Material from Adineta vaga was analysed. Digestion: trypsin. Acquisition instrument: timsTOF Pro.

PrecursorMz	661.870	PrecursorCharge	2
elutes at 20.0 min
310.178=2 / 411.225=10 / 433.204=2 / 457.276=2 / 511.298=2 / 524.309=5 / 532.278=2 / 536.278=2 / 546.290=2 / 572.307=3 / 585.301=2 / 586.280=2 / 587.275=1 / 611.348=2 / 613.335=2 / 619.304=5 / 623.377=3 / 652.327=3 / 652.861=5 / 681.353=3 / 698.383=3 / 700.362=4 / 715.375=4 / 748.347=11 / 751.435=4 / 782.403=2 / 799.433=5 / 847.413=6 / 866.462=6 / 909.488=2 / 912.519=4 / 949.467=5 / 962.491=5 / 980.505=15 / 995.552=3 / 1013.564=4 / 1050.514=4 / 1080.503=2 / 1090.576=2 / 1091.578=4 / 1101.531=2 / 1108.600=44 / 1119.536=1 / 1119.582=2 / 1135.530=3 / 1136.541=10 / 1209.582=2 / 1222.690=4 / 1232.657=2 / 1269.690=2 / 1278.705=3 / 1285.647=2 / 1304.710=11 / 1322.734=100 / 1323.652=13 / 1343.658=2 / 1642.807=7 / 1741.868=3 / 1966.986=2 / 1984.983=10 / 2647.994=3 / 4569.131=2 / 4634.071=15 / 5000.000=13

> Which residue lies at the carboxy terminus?
That is lysine (K).

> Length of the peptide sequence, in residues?
A total of 11 residues.

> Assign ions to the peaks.
y2 (310.178), y3 (411.225), y4 (524.309), y5 (623.377), y6 (751.435), y7 (866.462), y8 (980.505), y9 (1108.600), y10++ (611.348), b4 (457.276), b5 (572.307), b6 (700.362), b7 (799.433), b8 (912.519), b9 (1013.564), y8-H2O (962.491), y9-NH3 (1091.578), y9-NH3++ (546.290), b7-NH3 (782.403), b9-H2O (995.552), p-H2O++ (652.861), p (1322.734)

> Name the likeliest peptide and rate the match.
TIKNDQVITYK
Match confidence: firm
Probable co-eluting peptide: IASTTVESVNDGK/2 at m/z 660.84, with y4 (433.204), y6 (619.304), y7 (748.347), y8 (847.413), y11 (1136.541)